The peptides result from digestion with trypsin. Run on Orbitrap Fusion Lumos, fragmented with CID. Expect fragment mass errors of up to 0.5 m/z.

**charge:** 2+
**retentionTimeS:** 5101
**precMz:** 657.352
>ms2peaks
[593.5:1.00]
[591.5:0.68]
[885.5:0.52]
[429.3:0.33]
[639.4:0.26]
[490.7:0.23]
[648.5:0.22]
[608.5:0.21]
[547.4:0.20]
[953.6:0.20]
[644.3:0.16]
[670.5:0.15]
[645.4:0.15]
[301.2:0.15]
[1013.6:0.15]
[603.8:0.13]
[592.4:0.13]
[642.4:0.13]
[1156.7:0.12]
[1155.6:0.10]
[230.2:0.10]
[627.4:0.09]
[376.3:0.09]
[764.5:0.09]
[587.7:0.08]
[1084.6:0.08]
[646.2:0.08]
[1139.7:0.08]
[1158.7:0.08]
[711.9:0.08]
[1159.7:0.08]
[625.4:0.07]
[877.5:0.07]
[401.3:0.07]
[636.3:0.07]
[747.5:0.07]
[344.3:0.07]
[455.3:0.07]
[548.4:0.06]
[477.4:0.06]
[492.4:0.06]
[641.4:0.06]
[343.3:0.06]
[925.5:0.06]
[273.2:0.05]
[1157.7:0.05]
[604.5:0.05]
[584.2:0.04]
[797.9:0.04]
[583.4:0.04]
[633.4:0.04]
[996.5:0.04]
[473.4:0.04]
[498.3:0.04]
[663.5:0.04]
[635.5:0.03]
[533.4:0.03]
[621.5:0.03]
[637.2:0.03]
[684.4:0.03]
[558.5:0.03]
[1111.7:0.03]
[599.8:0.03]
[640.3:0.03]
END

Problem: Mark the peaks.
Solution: 273.2 [a1], 301.2 [b1], 343.3 [y2-H2O], 344.3 [y2-NH3], 401.3 [a2], 429.3 [b2], 547.4 [y3], 548.4 [y3 isotope], 583.4 [b4], 627.4 [y4-NH3], 642.4 [a5], 644.3 [y4], 648.5 [p-H2O^2], 670.5 [b5], 885.5 [y7], 925.5 [a7], 953.6 [b7], 996.5 [y8-NH3], 1013.6 [y8], 1111.7 [a8], 1139.7 [b8]

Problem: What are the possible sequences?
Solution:
- [TMT6plex]-AQPGSPWWR	secure

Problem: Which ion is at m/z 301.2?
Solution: The m/z 301.2 peak is b1, meaning the first residue (A), charge 1+.

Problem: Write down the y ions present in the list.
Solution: y3, y4, y7 and y8.

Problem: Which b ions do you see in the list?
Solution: b1, b2, b4, b5, b7 and b8.